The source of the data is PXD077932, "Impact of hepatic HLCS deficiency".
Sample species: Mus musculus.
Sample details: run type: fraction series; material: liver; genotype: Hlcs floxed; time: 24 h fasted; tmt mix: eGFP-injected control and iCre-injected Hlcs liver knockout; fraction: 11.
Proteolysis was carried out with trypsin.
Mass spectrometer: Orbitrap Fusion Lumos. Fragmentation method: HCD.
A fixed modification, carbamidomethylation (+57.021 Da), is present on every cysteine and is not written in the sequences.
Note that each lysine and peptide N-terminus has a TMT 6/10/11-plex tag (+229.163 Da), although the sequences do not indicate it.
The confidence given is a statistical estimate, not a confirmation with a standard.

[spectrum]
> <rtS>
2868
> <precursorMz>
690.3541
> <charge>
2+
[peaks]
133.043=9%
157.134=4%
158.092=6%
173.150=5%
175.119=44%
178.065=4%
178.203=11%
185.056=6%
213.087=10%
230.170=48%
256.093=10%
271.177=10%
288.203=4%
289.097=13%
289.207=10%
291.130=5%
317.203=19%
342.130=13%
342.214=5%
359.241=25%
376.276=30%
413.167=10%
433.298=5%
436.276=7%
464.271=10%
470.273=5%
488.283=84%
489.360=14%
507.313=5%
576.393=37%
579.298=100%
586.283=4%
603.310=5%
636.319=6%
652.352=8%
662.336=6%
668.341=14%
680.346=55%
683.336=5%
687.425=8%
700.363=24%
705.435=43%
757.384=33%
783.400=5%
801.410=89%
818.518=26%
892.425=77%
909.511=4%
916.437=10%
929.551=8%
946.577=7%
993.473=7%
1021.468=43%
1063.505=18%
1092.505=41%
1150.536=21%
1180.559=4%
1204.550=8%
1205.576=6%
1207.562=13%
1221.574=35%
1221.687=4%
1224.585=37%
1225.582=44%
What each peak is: y1+ at 175.119; y2+ at 288.203; y3+ at 359.241; y4+ at 488.283; y5+ at 603.310; y6+ at 700.363; y7+ at 801.410; y8+ at 916.437; y9+ at 1063.505; b1+ at 317.203; b2+ at 464.271; b3+ at 579.298; b4+ at 680.346; b6+ at 892.425; b7+ at 1021.468; b8+ at 1092.505; y1-NH3+ at 158.092; y2-NH3+ at 271.177; y3-NH3+ at 342.214; y4-H2O+ at 470.273; y5-NH3+ at 586.283; y6-NH3+ at 683.336; y7-H2O+ at 783.400; b4-H2O+ at 662.336; a1+ at 289.207; a2+ at 436.276; a4+ at 652.352; a7+ at 993.473; PD internal at 213.087; PDE internal at 342.130; PDEA internal at 413.167; cleaved tag at 230.170
Possible peptides:
  SFDTPDEAIR	0.99
PTMs: only the fixed ones; Molecular formula: C57[13C]4H95N14[15N]O21; Calculated mass: 1378.6931 Da; Mass error: +0.4 ppm; Bonds covered: 9 of 9; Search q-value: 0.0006; Species: Mus musculus; Stretches of unproven order: none